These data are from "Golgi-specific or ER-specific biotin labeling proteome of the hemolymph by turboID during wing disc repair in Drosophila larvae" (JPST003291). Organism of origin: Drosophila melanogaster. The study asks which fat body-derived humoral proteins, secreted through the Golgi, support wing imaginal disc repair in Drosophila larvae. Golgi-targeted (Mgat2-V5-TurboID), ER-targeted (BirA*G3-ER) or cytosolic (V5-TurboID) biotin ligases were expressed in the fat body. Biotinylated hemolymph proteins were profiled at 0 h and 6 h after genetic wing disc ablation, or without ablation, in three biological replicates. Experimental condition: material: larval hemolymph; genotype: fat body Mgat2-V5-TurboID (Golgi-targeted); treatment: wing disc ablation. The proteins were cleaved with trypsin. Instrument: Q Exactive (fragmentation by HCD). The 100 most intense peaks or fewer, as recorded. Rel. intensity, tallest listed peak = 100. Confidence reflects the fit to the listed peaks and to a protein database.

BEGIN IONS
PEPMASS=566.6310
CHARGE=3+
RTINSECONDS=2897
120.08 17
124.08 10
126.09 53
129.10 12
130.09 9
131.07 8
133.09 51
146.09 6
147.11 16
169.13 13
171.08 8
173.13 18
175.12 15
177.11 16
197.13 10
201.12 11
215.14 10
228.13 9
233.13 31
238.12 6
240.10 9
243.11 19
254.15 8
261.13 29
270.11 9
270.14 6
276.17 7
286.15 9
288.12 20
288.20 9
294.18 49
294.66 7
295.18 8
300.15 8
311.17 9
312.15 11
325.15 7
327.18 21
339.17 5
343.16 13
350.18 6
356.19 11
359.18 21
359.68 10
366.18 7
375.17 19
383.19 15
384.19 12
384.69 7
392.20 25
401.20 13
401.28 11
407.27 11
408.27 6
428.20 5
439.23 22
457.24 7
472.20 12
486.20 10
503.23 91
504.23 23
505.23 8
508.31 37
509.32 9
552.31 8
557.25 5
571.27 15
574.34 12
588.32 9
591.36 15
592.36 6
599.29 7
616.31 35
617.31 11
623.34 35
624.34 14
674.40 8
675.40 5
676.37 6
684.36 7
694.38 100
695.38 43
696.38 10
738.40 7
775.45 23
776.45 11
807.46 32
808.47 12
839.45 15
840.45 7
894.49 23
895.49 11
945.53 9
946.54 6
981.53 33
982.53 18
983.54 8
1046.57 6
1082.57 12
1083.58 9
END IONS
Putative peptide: M(ox)LNQITSSLADTLFK - 0.99
Modifications: oxidation on M1; Formula: C74H124N18O25S; Backbone bonds with an ion: 13 of 14; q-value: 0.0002; Order not fixed by the main ion series: M1-L2
Peak identities: 120.08 is F immonium, 129.10 is y1-H2O+, 130.09 is y1-NH3+, 147.11 is y1+, 173.13 is int. SL-CO, 197.13 is b2-CH4SO+, 201.12 is int. SL, 215.14 is int. IT, 228.13 is int. LN, 233.13 is a2+, 243.11 is int. NQ, 261.13 is b2+, 270.11 is int. ADT-H2O, 276.17 is y2-H2O+, 288.12 is int. ADT, 294.18 is y2+, 295.18 is y2+ isotope, 300.15 is int. LAD, 311.17 is b3-CH4SO+, 356.19 is int. LNQ, 375.17 is b3+, 401.20 is int. LADT, 407.27 is y3+, 408.27 is y3+ isotope, 439.23 is b4-CH4SO+, 457.24 is int. NQIT, 486.20 is b4-NH3+, 503.23 is b4+, 504.23 is b4+ isotope, 505.23 is b4+ 2nd isotope, 508.31 is y4+, 509.32 is y4+ isotope, 552.31 is b5-CH4SO+, 588.32 is a5+, 599.29 is b5-NH3+, 616.31 is b5+, 617.31 is b5+ isotope, 623.34 is y5+, 624.34 is y5+ isotope, 676.37 is y6-H2O+, 694.38 is y6+, 695.38 is y6+ isotope, 696.38 is y6+ 2nd isotope, 807.46 is y7+, 808.47 is y7+ isotope, 894.49 is y8+, 981.53 is y9+, 982.53 is y9+ isotope, 983.54 is y9+ 2nd isotope, 1082.57 is y10+, 1083.58 is y10+ isotope